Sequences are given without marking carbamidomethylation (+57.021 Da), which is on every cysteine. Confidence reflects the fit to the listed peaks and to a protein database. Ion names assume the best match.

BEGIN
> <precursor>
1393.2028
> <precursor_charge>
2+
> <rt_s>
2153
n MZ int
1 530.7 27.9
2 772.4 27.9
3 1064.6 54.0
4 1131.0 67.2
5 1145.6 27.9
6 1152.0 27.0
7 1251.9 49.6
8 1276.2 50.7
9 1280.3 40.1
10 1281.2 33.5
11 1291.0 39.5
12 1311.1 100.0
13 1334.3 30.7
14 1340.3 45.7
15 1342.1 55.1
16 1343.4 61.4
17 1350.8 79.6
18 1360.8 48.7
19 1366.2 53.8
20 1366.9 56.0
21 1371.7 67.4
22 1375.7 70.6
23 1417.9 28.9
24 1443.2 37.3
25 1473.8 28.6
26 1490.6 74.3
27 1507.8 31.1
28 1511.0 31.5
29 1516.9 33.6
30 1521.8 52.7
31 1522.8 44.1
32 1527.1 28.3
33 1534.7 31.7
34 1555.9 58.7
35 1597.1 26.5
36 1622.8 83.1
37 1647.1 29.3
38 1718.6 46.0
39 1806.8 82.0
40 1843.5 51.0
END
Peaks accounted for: 530.7 = y5 | 772.4 = y7 | 1064.6 = b9 | 1131.0 = y20++ | 1145.6 = b10-H2O | 1251.9 = y22++ or y11 | 1280.3 = y23++ | 1350.8 = y12 | 1417.9 = b13-H2O | 1521.8 = y14 | 1522.8 = y14 isotope | 1534.7 = b14 | 1622.8 = y15
Peptide: IIGEIPYDYVTGNVYTNTELVAGQR
Estimated confidence: fairly high
Lower-ranked matches: none in contention
Molecular formula: C125H193N31O41; Calculated mass: 2784.3970 Da; Explained intensity: 32%; From protein: inorganic diphosphatase (B2M23_08255, A0AAC9W335); Protein positions: 151-175; Organism: Eubacterium limosum; Neutral mass: 2784.391 Da; Order not shown by the fragments: G3-I5, P6-Y9, G12-N13, Y15-T18, E19-L20, V21-R25

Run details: The sample was sourced from Eubacterium limosum. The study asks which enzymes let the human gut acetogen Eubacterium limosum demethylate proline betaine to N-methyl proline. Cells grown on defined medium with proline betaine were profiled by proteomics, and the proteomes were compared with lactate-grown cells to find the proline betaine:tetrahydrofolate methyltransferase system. Sample conditions: strain: ATCC 8486; material: cells; medium: defined medium with 50 mM proline betaine; treatment: growth substrate proline betaine. Enzyme: trypsin. Tandem mass spectra were obtained on Orbitrap Fusion. Expect fragment mass errors of up to 0.5 m/z.